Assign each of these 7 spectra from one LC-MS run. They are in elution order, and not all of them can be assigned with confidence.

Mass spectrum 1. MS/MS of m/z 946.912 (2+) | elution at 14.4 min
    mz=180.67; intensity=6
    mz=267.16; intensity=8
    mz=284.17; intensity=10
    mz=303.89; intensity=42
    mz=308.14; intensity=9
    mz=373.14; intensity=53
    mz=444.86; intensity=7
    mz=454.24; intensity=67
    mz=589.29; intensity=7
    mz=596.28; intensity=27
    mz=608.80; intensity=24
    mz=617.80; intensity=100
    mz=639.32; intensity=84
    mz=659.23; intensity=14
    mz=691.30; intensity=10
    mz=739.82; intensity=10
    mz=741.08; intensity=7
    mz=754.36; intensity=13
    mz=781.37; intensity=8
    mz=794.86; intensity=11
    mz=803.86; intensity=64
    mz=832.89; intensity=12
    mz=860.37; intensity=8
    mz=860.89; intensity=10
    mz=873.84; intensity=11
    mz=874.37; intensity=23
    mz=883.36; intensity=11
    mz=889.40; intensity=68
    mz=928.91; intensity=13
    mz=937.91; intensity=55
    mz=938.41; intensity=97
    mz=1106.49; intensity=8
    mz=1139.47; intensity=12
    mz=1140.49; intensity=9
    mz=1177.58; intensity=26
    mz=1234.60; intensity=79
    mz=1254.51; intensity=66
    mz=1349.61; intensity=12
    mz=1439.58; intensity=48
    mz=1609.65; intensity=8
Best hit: DGNP(ox)GSDGPP(ox)GRDGQP(ox)GHK [favoured]
Measured neutral mass: 1891.809 Da
Fragment assignments: y2 284.17 | int P(ox)GH 308.14 | int P(ox)GSD 373.14 | y4 454.24 | y11^2+ 589.29 | int PP(ox)GRDG 596.28 | y12-18^2+ 608.80 | y12^2+ 617.80 | y6 639.32 | b7 659.23 | y7 754.36 | y16-18^2+ 794.86 | y16^2+ 803.86 | y17^2+ 860.89 | b18^2+ 873.84 | y18^2+ 889.40 | precursor-18^2+ 937.91 | precursor-17^2+ 938.41 | b12 1139.47 | y11 1177.58 | y12 1234.60 | b13 1254.51 | y13 1349.61 | b15 1439.58 | b17 1609.65

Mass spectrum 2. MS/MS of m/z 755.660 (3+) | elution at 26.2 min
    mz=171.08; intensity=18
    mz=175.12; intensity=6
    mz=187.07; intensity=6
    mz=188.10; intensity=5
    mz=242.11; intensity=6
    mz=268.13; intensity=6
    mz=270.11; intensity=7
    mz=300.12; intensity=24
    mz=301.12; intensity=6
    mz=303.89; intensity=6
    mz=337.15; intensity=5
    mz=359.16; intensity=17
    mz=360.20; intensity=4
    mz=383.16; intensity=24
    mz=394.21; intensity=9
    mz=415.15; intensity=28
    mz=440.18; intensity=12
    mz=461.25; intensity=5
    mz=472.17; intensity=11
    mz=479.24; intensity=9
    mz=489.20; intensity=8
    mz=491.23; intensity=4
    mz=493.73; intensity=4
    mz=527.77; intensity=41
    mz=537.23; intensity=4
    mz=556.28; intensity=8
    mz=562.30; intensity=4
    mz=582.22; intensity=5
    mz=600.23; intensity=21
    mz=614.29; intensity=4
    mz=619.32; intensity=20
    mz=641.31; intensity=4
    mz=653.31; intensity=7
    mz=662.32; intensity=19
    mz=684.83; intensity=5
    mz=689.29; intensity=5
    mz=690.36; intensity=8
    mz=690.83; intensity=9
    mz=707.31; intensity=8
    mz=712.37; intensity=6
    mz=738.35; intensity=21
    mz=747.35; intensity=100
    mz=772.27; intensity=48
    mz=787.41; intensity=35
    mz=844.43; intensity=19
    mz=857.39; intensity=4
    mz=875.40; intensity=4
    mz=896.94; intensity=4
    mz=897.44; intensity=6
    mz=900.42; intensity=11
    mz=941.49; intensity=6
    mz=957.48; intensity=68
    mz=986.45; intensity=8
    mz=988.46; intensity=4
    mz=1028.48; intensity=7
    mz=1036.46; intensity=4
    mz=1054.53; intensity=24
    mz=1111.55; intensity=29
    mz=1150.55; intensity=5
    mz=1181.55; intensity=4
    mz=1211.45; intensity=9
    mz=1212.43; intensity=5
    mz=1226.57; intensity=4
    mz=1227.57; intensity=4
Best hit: GDP(ox)GEDGQP(ox)GPDGPP(ox)GPAGTTGQR [uncertain]
Measured neutral mass: 2263.958 Da
Fragment assignments: int P(ox)G 171.08 | y1 175.12 | int GE 187.07 | int QP(ox) 242.11 | int P(ox)GP 268.13 | int GPD 270.11 | int P(ox)GE 300.12 | y3 360.20 | int P(ox)GPD 383.16 | y8^2+ 394.21 | int DP(ox)GE 415.15 | int P(ox)GPDG 440.18 | y4 461.25 | b5 472.17 | y10^2+ 479.24 | y11^2+ 527.77 | int P(ox)GPDGP 537.23 | y12^2+ 556.28 | y5 562.30 | int P(ox)GEDGQ 600.23 | y6 619.32 | y14-18^2+ 653.31 | y14^2+ 662.32 | y7 690.36 | y15^2+ 690.83 | y16-18^2+ 738.35 | y16^2+ 747.35 | b8 772.27 | y8 787.41 | y9 844.43 | y10 957.48 | y11 1054.53 | y12 1111.55 | b13 1211.45 | y13 1226.57 | y13 iso1 1227.57

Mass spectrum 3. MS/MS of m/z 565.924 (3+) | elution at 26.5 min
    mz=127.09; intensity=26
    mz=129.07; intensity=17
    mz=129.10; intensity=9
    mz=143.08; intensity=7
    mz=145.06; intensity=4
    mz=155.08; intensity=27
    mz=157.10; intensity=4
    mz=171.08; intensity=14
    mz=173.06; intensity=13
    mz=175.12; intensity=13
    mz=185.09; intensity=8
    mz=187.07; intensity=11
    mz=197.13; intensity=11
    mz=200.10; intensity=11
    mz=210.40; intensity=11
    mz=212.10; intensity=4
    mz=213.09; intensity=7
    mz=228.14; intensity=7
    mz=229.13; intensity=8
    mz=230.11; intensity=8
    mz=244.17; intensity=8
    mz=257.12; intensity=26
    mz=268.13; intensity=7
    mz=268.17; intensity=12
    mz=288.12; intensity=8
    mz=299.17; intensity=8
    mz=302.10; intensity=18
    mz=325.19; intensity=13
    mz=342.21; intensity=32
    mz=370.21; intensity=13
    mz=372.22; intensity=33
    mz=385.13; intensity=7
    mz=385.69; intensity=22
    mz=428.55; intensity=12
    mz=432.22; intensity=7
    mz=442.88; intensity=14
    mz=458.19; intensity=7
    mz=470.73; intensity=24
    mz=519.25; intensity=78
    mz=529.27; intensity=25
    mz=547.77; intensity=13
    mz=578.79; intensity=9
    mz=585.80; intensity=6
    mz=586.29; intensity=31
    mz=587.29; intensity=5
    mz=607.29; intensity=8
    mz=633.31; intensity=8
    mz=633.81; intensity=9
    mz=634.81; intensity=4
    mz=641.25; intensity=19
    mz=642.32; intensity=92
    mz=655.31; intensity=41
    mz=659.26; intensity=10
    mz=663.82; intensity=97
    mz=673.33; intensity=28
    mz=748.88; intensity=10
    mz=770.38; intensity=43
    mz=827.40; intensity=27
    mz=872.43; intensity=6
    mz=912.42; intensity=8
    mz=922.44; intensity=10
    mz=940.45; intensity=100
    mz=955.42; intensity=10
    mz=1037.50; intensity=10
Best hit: DGETGAAGPP(ox)GPSGPAGER [probable]
Molecular formula: C68H106N22O29
Bond coverage: 12 of 18
Measured neutral mass: 1694.750 Da
Fragment assignments: int GP-28 127.09 | int GA 129.07 | int AA 143.08 | a2 145.06 | int GP 155.08 | int PS-28 157.10 | int P(ox)G 171.08 | b2 173.06 | y1 175.12 | int PS 185.09 | int GE 187.07 | int GAA 200.10 | int TGA-18 212.10 | int TGA 230.11 | int GAAG 257.12 | int GPP(ox) 268.13 | int GET 288.12 | b3 302.10 | b4-18 385.13 | y8^2+ 385.69 | y4 432.22 | y10^2+ 470.73 | y11^2+ 519.25 | y5 529.27 | y12^2+ 547.77 | y6 586.29 | b8-18 641.25 | y7-18 655.31 | b8 659.26 | y7 673.33 | y8 770.38 | y9 827.40 | y10-18 922.44 | y10 940.45 | y11 1037.50

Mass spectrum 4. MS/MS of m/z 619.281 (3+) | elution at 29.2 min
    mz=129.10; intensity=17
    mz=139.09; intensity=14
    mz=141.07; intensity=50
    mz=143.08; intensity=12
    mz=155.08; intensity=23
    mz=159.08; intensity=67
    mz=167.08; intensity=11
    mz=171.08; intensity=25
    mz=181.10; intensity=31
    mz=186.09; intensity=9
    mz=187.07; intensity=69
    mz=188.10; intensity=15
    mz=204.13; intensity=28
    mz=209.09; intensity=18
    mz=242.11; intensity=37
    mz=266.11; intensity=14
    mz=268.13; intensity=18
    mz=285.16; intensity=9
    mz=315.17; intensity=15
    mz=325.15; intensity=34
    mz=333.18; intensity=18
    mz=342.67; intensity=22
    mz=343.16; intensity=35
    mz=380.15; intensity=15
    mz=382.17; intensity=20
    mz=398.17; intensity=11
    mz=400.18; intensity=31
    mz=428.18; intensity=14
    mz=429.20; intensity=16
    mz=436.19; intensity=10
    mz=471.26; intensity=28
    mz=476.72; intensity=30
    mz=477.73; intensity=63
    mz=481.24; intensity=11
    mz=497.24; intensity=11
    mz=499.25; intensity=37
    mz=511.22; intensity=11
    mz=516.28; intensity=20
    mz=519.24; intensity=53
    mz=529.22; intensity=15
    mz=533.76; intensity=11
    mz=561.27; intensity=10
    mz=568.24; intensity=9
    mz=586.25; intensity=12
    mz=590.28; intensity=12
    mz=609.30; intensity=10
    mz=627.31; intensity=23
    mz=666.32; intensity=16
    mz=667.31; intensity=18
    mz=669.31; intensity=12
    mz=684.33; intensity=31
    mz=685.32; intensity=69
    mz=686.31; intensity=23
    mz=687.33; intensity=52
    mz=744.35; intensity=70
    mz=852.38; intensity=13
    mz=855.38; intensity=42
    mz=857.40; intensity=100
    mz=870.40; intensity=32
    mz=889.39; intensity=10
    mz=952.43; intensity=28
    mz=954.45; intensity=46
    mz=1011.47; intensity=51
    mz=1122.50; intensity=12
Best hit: unidentified
Measured neutral mass: 1854.821 Da

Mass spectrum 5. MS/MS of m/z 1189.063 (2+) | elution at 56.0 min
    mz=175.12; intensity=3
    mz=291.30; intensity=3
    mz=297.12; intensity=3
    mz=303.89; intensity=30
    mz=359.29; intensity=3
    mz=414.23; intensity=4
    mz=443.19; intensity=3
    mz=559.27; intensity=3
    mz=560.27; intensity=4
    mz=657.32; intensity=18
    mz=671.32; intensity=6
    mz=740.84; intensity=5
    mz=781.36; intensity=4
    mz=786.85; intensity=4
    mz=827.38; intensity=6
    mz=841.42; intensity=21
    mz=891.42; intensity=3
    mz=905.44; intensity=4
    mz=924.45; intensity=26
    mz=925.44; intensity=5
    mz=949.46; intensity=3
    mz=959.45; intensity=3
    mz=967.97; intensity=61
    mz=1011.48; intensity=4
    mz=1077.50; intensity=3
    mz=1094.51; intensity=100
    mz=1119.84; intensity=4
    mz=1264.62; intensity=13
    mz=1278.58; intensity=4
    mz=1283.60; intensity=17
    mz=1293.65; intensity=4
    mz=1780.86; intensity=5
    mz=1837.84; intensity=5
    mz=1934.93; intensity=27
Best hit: GEQGAPGPSGFQGLP(ox)GPP(ox)GPP(ox)GEGGK [uncertain]
Measured neutral mass: 2376.111 Da
Fragment assignments: b3-18 297.12 | b5 443.19 | y6 560.27 | y7 657.32 | y9 827.38 | y10 924.45 | y21-17^2+ 959.45 | y21^2+ 967.97 | y12-17 1077.50 | y12 1094.51 | y14 1264.62 | b14 1283.60 | y19 1780.86 | y20 1837.84 | y21 1934.93

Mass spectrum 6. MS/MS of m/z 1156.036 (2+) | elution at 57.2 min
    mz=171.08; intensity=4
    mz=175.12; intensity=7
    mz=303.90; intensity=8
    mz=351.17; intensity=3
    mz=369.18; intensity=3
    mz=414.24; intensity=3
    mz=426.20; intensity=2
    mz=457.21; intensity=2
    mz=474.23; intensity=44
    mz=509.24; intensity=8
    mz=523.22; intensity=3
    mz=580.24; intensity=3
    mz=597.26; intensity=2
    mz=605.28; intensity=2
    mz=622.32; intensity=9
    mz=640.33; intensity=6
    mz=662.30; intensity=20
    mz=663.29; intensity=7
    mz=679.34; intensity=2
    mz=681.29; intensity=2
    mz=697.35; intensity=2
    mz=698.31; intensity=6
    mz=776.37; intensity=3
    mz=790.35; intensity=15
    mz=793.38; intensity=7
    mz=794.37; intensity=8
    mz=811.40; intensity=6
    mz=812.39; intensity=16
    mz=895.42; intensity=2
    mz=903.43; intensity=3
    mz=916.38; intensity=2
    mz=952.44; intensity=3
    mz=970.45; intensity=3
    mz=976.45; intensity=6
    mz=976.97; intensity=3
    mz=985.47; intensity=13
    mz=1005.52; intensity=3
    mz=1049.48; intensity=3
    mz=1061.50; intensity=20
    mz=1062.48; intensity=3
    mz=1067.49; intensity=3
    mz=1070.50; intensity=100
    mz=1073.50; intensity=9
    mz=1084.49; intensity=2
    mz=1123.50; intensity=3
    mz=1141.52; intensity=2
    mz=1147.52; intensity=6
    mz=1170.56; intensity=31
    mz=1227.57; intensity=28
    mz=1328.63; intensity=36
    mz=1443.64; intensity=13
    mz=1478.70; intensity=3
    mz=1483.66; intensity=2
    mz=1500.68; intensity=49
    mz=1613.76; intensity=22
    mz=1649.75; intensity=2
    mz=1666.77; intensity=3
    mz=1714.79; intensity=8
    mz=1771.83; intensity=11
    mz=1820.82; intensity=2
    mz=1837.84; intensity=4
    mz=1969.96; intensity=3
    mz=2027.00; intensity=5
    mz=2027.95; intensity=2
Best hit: GNP(ox)GPTGTIGDTGPP(ox)GLQGMP(ox)GER [favoured]
Measured neutral mass: 2310.057 Da
Fragment assignments: int P(ox)G 171.08 | y1 175.12 | int P(ox)GPT 369.18 | int P(ox)GPTG 426.20 | y4-17 457.21 | y4 474.23 | b6-17 523.22 | b7-17 580.24 | b7 597.26 | y5 605.28 | y6 662.30 | b8-17 681.29 | b8 698.31 | y7 790.35 | b9-18 793.38 | b9-17 794.37 | b9 811.40 | y8 903.43 | y20-18^2+ 976.45 | y20^2+ 985.47 | y22-18^2+ 1061.50 | y22^2+ 1070.50 | y10 1073.50 | b12 1084.49 | b13-18 1123.50 | b13 1141.52 | precursor-17^2+ 1147.52 | y11 1170.56 | y12 1227.57 | y13 1328.63 | y14 1443.64 | y15-17 1483.66 | y15 1500.68 | y16 1613.76 | y17 1714.79 | y18 1771.83 | b20-17 1820.82 | b20 1837.84 | y20 1969.96

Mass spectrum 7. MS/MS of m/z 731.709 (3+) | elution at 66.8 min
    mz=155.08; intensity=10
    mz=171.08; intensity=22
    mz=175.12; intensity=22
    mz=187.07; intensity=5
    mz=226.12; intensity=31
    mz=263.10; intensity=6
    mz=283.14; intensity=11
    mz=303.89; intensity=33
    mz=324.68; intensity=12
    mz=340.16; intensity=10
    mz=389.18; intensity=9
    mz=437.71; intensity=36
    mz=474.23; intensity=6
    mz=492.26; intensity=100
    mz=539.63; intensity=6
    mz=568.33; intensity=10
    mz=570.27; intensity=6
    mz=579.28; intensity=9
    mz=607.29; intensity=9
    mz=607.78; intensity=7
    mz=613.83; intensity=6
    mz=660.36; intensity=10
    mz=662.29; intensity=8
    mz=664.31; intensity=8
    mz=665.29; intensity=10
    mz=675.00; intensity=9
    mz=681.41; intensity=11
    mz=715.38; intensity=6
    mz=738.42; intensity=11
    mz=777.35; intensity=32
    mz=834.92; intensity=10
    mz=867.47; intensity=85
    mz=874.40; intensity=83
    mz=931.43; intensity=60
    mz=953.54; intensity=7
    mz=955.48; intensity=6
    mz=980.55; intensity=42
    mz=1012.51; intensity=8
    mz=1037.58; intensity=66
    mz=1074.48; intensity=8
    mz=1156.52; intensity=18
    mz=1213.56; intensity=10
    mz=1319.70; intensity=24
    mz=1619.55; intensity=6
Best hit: RGLP(ox)GALGEIGPQGPP(ox)GDP(ox)GFR [favoured]
Measured neutral mass: 2192.105 Da
Fragment assignments: int GP 155.08 | int P(ox)G 171.08 | y1 175.12 | int GE 187.07 | int PQ 226.12 | int GPQ 283.14 | int GPQG 340.16 | y7^2+ 389.18 | y8^2+ 437.71 | y4 492.26 | b6 568.33 | y5 607.29 | b14^2+ 660.36 | y6 664.31 | b7 681.41 | b8 738.42 | y7 777.35 | b9 867.47 | y8 874.40 | y9 931.43 | b10 980.55 | b11 1037.58 | y11 1156.52 | y12 1213.56 | b14 1319.70

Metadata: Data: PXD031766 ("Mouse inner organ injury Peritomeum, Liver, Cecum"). The biological source of the sample is Mus musculus. The study asks how internal organs heal injuries, tracing preexisting extracellular matrix labeled with NHS-biotin (EZ-LINK) on the mesothelial surface of peritoneum, liver and cecum. Twenty-four hours after injury at a site distant from the label, labeled matrix from the original patch and from the wound was pulled down and analysed by proteomics to compare organ-specific matrix composition. Sample conditions: strain: C57BL/6J; genotype: wild type; material: peritoneum; site: distant wound; treatment: surface matrix labeling with NHS-biotin and distant injury; time: 24 hours post injury; extract: streptavidin pulldown of biotin-labeled matrix. Digestion of the proteins employed trypsin. Instrument: Q Exactive HF; fragmentation: HCD.